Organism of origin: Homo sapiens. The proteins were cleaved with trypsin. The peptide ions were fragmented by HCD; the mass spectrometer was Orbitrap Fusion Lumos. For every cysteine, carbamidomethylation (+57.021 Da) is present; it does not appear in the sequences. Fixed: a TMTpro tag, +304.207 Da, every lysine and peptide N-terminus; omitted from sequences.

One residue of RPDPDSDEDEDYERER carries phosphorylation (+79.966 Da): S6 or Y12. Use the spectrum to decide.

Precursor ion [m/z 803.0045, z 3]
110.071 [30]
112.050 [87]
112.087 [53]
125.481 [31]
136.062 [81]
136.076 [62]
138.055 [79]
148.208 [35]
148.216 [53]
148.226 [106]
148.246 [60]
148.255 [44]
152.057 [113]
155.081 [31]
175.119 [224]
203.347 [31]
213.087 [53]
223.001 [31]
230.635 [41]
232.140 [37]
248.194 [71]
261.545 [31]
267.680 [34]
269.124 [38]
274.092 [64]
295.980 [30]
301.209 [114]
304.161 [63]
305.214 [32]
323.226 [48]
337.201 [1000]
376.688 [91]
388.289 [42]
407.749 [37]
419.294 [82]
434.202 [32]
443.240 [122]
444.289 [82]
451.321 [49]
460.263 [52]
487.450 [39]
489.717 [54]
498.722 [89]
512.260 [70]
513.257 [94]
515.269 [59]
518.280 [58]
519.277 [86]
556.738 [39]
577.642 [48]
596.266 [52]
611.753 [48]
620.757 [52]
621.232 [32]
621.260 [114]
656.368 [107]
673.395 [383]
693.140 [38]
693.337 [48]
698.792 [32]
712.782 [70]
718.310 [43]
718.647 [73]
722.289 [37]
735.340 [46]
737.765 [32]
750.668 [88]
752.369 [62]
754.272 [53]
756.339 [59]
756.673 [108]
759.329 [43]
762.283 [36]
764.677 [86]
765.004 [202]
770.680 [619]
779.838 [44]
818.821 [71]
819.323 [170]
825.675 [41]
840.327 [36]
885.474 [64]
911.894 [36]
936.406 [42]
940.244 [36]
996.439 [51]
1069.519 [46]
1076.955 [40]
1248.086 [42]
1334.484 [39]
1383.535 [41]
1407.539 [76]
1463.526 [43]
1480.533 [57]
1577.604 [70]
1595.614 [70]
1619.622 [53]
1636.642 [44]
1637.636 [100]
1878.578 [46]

Answer: S6 (RPDPDS[+79.9663]DEDEDYERER). y5^2 at 376.688, y7^2 at 498.722 and y5 at 752.369 can be matched with the modification on S6, but not with it on Y12.

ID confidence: 0.99
Labelled peaks:
ion	m/z
b3^2	337.201
b3	673.395
y1	175.119
b11-H2O^2	819.323
b5^2	443.240
b3-NH3	656.368
b11-H2O	1637.636
y5^2	376.688
y7^2	498.722
y13-H3PO4^2	818.821
y11-H3PO4^2	712.782
b5	885.474
y2	304.161
imm. Y	136.076
y5	752.369
y7-H2O^2	489.717
imm. R-NH3	112.087
y9^2	620.757
y3	460.263
y7	996.439
y9-H2O^2	611.753
y5-NH3	735.340
b7-H3PO4	1069.519
y13-H3PO4	1636.642
y3^2	230.635
whole tag	305.214
y6^2	434.202